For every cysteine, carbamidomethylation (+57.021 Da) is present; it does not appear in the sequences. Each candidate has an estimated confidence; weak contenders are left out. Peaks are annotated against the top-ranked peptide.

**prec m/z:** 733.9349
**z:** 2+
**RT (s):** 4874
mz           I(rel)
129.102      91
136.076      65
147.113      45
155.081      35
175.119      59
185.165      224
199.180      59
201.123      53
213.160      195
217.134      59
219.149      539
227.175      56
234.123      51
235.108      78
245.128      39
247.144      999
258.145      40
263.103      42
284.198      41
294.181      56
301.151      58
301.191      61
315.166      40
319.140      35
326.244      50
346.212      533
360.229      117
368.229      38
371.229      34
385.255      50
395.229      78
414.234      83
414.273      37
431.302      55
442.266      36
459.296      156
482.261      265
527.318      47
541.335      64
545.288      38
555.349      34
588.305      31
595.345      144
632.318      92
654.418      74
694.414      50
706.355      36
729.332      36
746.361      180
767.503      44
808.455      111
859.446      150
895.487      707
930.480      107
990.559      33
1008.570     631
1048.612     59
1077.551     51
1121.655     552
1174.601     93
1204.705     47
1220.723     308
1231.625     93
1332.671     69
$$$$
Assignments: y1 +K (147.113), y2 +F (294.181), y3 +T (395.229), y4 +S (482.261), y5 +L (595.345), y6 +V (694.414), y7 +N (808.455), y8 +S (895.487), y9 +I (1008.570), y10 +L (1121.655), y11 +V (1220.723), b2 +VF (247.144), b3 +V (346.212), b4 +L (459.296), y1-H2O (129.102), y9-H2O (990.559), a2 (219.149), a4 (431.302), internal VL-CO (185.165), internal LI-CO (199.180), internal IS (201.123), internal VL (213.160), internal LI (227.175), internal SNV (301.151), internal ISN (315.166), internal VLI (326.244), internal FVL (360.229), internal ISNV (414.234)
Peptide candidates:
1. VFVLISNVLSTFK (confidence 0.99)
Modifications: none
Elemental formula: C71H115N15O18
Cleavages seen: 11 of 12
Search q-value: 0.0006
Protein: CAAX prenyl protease (ste24a, Q7K172)
Taxon: Drosophila melanogaster
Neutral mass: 1465.855 Da
Residues the ladder does not order: V1-F2

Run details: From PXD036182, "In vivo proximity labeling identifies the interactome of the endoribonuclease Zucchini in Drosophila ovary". This sample is of Drosophila melanogaster origin. Experimental condition: material: ovary; genotype: transgenic Zucchini-TurboID; treatment: bait: Zucchini-TurboID; extract: streptavidin-enriched biotinylated peptides. Protease for the digest: trypsin. MS instrument: Orbitrap Eclipse | fragmentation: HCD.